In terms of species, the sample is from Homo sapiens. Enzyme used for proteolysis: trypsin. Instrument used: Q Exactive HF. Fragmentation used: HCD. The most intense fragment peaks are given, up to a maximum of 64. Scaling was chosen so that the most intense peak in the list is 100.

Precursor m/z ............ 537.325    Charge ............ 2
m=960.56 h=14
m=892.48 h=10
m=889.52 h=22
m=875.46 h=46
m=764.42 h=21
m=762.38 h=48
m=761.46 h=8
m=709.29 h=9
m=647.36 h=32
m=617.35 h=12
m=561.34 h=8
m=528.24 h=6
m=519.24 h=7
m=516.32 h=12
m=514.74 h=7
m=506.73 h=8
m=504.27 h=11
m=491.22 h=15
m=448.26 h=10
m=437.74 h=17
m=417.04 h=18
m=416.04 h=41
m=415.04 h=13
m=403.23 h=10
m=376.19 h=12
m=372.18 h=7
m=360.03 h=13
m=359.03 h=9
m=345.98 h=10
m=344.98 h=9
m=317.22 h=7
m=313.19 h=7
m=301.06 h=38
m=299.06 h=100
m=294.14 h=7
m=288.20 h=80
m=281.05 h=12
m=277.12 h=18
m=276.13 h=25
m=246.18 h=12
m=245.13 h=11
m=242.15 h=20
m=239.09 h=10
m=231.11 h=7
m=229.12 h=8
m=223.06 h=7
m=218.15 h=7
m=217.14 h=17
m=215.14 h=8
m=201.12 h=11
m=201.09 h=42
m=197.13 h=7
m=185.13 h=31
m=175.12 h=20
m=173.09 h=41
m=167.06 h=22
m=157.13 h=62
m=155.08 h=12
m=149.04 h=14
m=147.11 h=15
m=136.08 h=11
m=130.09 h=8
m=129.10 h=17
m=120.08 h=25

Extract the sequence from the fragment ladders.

Precursor m/z 537.325, charge 2+, neutral mass 1072.635 Da.

y ladder (C-terminus first), start = water + proton (19.018):
y1 147.11: +128.09 = K
y2 218.15: +71.04 = A
y3 317.22: +99.07 = V
y4 448.26: +131.04 = M
y5 561.34: +113.08 = L/I
y7 761.46: +200.12 = a gap that may be L/I + S, or T + V (this step gives no order)
y ion 889.52: +128.06 = a gap that may be Q, or A + G (this step gives no order)
y ion 960.56: +71.04 = A
Step from the final y ion to the whole peptide (MH+): 113.08 = L/I

Reading from the N-terminal end, the b series starts at a proton (1.007):
b2 185.13: +184.12 = a gap that may be A + L/I (this step gives no order)
b3 242.15: +57.02 = G
b4 313.19: +71.04 = A

Result: LAGA[200.12 Da]LMVAK, incomplete where a mass is shown. Read L as L or I.

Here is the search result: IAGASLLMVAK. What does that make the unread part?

200.12 = SL (calculated 200.116)
Whole peptide: calculated 1072.631 Da, measured 1072.635.

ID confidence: confident
Peak assignments:
ion	m/z
y1-18	129.10
y1-17	130.09
y1	147.11
a2	157.13
b2	185.13
y2-17	201.12
y2	218.15
b3	242.15
b4	313.19
y3	317.22
y4	448.26
y5	561.34
y7	761.46
y9	889.52
y10	960.56